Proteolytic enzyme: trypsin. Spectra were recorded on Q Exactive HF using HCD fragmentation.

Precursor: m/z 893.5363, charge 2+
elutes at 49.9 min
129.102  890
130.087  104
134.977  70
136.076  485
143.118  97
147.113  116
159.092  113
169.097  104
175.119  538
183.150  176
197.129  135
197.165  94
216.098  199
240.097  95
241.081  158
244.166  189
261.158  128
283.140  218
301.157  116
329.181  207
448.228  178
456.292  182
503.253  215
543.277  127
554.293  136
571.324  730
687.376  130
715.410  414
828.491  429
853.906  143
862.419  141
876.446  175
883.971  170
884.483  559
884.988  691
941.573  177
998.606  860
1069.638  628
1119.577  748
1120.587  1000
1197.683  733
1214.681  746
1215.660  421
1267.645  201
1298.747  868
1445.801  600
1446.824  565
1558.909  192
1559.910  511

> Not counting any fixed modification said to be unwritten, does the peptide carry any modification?
No, nothing to report.

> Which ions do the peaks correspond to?
- 175.12: y1
- 503.25: y4
- 715.41: y6
- 828.49: y7
- 941.57: y8
- 998.61: y9
- 1069.64: y10
- 1197.68: y11
- 1298.75: y12
- 1445.80: y13
- 1558.91: y14

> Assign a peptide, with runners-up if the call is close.
KVLFTQAGLLLVEQAR
Conf.: very high, 99%